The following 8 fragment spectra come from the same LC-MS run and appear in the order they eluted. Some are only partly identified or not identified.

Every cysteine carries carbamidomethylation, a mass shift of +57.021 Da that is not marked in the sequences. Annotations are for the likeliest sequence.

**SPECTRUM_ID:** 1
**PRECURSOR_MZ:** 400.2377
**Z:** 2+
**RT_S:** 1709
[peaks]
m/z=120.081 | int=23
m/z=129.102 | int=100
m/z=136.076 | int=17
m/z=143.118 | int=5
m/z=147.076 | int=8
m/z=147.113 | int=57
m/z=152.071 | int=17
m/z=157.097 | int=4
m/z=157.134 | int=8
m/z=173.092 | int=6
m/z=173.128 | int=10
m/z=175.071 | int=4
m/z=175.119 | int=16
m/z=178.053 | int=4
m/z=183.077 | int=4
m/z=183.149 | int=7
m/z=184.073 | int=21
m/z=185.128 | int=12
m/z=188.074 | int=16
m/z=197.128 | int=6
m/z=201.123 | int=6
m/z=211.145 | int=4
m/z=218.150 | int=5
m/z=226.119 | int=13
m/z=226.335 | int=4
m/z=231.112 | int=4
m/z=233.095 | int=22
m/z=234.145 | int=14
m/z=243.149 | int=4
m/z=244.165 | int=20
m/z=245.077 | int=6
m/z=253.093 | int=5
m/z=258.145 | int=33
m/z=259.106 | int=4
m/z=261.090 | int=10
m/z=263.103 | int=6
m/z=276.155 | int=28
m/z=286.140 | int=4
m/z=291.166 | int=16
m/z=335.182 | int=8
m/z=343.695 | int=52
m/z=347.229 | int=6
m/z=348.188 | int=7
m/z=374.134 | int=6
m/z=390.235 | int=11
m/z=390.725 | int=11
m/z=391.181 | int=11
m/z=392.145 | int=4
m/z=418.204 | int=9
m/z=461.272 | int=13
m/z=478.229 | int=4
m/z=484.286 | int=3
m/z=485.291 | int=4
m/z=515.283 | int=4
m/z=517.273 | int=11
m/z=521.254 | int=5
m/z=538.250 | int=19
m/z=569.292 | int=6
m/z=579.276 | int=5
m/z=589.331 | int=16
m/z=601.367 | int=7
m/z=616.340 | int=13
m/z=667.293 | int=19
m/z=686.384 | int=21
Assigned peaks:
* 129.102 = y1-H2O
* 147.113 = y1
* 183.149 = a2
* 211.145 = b2
* 234.145 = y2
* 335.182 = y6-NH3++
* 343.695 = y6++
* 348.188 = y3
* 461.272 = y4
* 589.331 = y5
* 686.384 = y6
Candidates:
- LPQLNSK: 0.90

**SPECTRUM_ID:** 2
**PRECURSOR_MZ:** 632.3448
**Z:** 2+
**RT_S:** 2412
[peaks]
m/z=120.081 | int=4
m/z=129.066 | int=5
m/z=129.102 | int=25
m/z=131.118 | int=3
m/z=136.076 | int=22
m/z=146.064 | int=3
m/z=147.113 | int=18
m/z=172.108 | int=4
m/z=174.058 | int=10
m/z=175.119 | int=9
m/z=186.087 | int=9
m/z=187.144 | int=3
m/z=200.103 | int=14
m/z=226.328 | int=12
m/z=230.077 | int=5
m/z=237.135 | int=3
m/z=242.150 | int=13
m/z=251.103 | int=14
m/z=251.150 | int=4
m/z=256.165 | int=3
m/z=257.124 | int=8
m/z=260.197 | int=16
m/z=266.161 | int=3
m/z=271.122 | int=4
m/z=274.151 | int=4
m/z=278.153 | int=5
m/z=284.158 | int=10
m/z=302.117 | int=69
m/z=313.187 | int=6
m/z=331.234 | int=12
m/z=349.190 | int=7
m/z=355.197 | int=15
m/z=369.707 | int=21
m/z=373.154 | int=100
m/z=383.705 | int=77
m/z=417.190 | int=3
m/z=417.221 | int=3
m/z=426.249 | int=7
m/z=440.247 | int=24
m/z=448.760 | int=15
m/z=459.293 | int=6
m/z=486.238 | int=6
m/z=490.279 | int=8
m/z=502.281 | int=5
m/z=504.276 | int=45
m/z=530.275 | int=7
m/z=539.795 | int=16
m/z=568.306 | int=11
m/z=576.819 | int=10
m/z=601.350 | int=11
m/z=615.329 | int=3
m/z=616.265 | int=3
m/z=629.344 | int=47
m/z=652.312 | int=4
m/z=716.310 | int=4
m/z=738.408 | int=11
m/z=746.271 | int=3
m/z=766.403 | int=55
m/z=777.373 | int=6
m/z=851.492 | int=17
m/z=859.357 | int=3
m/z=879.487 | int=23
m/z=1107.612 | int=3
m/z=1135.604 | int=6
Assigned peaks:
* 129.102 = y1-H2O
* 147.113 = y1
* 260.197 = y2
* 271.122 = b2-H2O
* 331.234 = y3
* 459.293 = y4
Candidates:
- KCSVSRSQALK: 0.70

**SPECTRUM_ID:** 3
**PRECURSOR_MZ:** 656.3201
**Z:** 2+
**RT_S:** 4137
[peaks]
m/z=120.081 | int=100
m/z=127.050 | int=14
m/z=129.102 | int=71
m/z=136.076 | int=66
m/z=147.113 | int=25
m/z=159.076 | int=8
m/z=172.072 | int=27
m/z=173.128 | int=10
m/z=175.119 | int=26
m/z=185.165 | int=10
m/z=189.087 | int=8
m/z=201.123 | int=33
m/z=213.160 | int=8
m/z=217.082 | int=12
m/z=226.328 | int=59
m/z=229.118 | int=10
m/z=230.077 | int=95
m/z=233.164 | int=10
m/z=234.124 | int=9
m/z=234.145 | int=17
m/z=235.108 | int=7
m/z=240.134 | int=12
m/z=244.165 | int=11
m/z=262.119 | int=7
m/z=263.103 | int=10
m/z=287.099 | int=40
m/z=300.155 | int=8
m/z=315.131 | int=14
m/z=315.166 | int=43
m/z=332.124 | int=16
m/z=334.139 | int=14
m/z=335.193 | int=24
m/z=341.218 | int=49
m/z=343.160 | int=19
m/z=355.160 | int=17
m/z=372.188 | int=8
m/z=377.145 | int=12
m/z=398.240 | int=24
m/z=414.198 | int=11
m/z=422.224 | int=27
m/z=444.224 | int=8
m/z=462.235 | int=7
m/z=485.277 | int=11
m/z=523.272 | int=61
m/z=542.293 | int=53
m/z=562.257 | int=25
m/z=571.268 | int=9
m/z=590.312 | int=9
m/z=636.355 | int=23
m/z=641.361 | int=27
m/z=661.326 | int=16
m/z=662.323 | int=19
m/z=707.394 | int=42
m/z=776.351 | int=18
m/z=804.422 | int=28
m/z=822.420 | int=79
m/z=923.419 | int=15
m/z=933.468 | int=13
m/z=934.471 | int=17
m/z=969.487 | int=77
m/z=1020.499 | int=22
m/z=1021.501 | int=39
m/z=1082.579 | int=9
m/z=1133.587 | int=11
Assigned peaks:
* 120.081 = imm. F
* 129.102 = y1-H2O
* 147.113 = y1
* 230.077 = b3
* 234.145 = y2
* 300.155 = internal DAI
* 315.166 = a4
* 334.139 = internal FDA
* 335.193 = y3
* 343.160 = b4
* 422.224 = y4
* 523.272 = y5
* 636.355 = y6
* 707.394 = y7
* 822.420 = y8
* 969.487 = y9
* 1082.579 = y10
Candidates:
- GGDLFDAITSTSK: 0.90

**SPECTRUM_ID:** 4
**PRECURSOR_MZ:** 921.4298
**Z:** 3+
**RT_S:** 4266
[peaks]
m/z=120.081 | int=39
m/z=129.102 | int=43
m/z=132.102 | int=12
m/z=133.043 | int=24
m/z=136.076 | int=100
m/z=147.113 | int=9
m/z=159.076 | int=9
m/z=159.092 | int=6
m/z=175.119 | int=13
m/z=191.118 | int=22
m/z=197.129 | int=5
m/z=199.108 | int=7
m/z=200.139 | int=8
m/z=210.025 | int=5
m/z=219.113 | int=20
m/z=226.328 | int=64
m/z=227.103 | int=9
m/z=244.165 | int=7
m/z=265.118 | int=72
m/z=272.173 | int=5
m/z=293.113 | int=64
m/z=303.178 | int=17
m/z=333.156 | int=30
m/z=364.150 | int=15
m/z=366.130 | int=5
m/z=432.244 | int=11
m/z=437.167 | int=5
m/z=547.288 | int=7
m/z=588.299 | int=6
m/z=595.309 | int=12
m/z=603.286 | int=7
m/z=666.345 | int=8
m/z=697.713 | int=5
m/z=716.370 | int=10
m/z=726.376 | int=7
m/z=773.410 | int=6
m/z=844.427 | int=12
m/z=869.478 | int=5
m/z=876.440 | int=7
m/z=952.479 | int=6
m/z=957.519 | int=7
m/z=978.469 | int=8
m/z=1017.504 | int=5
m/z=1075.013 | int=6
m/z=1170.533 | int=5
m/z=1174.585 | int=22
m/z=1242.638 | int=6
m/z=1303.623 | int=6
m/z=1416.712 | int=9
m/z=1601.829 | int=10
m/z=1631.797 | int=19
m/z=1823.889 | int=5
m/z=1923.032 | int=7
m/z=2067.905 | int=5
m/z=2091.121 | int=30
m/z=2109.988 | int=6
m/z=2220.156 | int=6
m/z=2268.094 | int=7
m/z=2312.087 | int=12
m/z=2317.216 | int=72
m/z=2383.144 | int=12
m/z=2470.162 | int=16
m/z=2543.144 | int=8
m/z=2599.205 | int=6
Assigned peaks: -
Candidates: no reliable match

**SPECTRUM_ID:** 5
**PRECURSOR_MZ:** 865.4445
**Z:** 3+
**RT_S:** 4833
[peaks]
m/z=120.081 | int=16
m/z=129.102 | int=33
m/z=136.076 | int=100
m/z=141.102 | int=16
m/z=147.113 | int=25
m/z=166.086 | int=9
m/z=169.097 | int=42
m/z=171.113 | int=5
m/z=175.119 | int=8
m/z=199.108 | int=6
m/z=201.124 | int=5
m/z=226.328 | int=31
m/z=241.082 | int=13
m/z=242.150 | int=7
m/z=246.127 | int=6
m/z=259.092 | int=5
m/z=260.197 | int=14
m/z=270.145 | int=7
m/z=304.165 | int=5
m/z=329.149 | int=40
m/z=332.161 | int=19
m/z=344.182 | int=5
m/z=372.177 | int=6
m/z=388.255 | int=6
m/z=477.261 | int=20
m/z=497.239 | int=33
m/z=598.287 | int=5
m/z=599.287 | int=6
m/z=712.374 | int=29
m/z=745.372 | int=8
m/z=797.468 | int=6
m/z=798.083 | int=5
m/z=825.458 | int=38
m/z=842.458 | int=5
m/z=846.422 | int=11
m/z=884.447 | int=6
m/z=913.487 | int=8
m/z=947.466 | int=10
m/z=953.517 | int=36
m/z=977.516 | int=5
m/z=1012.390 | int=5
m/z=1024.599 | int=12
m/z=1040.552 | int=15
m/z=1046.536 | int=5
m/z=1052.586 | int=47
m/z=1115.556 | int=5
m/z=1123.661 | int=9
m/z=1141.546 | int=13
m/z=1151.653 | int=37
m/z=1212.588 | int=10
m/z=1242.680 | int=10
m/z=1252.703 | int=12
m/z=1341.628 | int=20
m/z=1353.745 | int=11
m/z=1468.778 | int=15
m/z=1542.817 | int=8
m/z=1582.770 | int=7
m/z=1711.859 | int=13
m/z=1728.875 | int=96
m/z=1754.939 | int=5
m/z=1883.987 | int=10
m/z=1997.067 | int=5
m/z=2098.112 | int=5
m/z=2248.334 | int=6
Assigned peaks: -
Candidates: no confident match

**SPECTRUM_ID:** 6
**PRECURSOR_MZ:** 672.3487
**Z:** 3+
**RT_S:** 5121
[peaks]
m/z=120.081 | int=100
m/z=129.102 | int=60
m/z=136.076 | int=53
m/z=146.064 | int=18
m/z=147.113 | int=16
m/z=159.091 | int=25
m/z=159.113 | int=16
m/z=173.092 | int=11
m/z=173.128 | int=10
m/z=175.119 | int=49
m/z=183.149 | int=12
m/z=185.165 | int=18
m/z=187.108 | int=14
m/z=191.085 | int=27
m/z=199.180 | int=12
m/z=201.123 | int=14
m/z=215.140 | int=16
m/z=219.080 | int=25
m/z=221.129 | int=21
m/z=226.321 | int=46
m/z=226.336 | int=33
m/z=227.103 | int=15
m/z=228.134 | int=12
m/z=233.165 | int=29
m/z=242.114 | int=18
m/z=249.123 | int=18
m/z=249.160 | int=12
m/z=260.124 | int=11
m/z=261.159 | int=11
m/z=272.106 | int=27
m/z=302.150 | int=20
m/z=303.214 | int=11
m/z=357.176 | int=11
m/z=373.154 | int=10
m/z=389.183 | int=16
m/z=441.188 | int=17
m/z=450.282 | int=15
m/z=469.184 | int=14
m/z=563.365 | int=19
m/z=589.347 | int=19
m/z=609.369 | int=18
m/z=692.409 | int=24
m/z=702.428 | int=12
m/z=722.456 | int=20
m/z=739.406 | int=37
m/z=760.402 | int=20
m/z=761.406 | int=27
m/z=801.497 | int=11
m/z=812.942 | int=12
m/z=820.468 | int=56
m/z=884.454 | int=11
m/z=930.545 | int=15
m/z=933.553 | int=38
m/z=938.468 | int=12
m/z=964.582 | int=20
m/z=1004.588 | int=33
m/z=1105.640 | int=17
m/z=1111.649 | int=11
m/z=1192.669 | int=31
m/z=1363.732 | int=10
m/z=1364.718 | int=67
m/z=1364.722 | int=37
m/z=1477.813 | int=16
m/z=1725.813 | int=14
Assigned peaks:
* 120.081 = imm. F
* 175.119 = y1
* 191.085 = a2
* 219.080 = b2
* 242.114 = internal SAT-H2O
* 260.124 = internal SAT
* 272.106 = b3-H2O
* 303.214 = y2
* 373.154 = b4-H2O
* 450.282 = y3
* 563.365 = y4
* 692.409 = y5
* 820.468 = y6
* 933.553 = y7
* 1004.588 = y8
* 1105.640 = y9
* 1192.669 = y10
* 1363.732 = y12
Candidates:
- MSATFIGNSTAIQELFKR as its M+1 isotope: 0.80

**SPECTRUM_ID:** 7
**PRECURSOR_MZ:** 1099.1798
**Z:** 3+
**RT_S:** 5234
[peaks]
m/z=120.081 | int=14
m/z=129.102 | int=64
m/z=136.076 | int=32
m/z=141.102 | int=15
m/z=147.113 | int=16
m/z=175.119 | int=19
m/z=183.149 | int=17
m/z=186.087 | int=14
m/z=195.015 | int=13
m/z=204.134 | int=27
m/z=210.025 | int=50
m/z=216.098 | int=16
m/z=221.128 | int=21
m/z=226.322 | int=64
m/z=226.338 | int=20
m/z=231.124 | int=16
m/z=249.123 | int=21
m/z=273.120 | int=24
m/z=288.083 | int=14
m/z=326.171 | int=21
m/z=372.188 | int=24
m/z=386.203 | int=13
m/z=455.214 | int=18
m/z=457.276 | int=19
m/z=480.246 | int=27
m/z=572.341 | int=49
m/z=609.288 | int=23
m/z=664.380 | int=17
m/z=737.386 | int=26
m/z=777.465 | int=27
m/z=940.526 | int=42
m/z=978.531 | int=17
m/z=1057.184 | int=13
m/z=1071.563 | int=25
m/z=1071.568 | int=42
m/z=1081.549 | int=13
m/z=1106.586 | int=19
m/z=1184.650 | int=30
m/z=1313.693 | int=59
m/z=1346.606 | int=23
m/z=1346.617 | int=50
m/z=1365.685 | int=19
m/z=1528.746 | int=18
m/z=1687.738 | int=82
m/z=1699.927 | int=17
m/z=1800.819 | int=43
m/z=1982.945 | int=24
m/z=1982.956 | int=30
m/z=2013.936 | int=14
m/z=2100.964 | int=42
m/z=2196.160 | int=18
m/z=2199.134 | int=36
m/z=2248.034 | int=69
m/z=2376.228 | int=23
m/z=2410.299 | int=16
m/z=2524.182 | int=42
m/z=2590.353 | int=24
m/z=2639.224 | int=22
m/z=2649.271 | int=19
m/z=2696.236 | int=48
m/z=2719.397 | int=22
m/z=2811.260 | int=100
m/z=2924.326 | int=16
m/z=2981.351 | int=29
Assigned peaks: -
Candidates: no confident match

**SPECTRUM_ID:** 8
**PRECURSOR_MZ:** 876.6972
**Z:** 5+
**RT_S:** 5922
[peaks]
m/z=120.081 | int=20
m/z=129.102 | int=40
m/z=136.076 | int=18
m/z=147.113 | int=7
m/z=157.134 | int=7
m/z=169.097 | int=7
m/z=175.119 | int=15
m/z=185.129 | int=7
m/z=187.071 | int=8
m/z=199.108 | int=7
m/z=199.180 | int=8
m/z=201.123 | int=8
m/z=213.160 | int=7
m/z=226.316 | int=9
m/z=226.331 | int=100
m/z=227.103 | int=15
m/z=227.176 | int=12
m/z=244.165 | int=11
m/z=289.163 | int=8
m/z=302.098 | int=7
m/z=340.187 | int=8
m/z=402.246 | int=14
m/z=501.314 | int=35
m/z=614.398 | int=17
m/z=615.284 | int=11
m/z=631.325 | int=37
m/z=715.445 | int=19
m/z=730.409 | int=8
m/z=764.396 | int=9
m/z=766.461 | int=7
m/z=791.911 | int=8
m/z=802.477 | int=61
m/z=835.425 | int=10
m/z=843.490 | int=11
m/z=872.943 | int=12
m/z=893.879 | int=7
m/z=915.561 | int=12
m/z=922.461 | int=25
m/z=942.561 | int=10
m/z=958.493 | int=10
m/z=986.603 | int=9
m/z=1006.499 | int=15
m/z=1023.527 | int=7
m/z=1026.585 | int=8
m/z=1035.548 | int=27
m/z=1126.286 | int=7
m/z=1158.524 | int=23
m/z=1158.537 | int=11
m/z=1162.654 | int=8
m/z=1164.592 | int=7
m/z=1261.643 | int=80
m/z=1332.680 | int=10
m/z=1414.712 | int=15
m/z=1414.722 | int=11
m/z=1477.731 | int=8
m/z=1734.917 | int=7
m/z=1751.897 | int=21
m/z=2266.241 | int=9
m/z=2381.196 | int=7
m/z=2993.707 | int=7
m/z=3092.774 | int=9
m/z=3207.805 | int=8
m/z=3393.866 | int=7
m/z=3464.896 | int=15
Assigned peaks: -
Candidates: no reliable match

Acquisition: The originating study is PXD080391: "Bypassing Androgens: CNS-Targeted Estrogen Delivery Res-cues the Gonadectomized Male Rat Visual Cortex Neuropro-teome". The sample analysed here came from Rattus norvegicus. Conditions of this sample: strain: Brown Norway; material: visual cortex; treatment: orchiectomy. Enzymatic digestion was performed using trypsin. The spectra were recorded on Orbitrap Exploris 480.